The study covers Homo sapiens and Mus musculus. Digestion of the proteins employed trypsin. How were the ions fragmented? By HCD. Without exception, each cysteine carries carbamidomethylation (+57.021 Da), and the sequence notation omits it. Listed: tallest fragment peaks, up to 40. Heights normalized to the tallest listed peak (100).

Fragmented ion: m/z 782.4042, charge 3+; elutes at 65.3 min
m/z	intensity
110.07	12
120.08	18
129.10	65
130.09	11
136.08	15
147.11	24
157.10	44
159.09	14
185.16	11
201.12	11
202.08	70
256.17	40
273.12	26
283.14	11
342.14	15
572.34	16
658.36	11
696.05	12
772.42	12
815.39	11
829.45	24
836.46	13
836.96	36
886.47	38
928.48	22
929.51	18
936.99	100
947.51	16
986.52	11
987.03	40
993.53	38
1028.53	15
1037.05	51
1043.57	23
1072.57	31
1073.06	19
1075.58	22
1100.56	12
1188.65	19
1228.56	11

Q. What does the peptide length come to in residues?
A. A total of 21 residues.

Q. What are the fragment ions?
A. [(147.11, "y1 +K"), (947.51, "y8"), (1075.58, "y9 +Q"), (1188.65, "y10 +I"), (772.42, "y13++ +QNL"), (829.45, "y14++ +N"), (886.47, "y15++ +N"), (936.99, "y16++ +T"), (993.53, "y17++ +L"), (1037.05, "y18++ +S"), (1072.57, "y19++ +A"), (202.08, "b2 +SN"), (273.12, "b3 +A"), (129.10, "y1-H2O"), (130.09, "y1-NH3"), (929.51, "y8-H2O"), (928.48, "y16-NH3++"), (1028.53, "y18-NH3++"), (342.14, "b4-H2O"), (201.12, "int(SL)")]

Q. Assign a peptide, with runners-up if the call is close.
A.
1. SNASLTNNQNLIQSLREDLSK | almost certain

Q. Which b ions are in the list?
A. b2 and b3.

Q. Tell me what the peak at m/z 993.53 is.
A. The peak at m/z 993.53 comes from y17++, that is, the last 17 residues (LTNNQNLIQSLREDLSK), charge 2+.

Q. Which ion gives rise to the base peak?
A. At m/z 936.99: y16++, corresponding to the last 16 residues (TNNQNLIQSLREDLSK), charge 2+.